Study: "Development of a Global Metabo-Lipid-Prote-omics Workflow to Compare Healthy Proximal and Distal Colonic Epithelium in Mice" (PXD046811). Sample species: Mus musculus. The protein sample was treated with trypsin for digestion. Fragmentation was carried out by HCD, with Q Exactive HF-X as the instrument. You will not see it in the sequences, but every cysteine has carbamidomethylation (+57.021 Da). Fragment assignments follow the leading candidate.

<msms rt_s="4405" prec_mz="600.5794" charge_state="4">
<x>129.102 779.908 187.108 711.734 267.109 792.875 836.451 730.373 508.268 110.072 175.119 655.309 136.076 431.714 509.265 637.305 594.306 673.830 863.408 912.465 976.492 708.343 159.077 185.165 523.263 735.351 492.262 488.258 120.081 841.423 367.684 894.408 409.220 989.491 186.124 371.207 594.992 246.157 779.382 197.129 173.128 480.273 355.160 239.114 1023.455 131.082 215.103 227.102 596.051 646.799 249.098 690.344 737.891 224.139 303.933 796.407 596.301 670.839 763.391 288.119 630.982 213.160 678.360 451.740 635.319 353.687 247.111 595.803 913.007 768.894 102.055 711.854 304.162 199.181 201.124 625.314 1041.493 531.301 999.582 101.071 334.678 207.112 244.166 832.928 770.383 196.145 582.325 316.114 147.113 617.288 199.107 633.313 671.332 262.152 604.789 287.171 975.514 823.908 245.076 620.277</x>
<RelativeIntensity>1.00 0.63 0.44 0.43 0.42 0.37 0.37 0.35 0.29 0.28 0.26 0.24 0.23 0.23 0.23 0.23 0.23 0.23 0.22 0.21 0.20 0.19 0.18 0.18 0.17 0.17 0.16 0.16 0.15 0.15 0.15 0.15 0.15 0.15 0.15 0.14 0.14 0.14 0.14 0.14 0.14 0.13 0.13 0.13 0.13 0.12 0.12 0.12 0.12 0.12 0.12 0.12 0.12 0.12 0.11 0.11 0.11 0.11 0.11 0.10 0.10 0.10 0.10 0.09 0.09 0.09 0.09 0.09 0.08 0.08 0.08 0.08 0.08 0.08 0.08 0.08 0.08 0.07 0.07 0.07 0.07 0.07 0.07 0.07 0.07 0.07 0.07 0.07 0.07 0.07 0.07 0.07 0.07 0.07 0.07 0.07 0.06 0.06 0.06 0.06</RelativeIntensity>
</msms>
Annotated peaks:
175.119: y1 +R
334.678: y6++
796.407: y8 +GA
711.734: y21+++
267.109: b2 +HE
779.382: y8-NH3
249.098: b2-H2O
239.114: a2
102.055: immonium E
110.072: immonium H
Call: HEPVLPRPPLPADALGAHGEAVR
Conf.: 60%
Close rivals: none found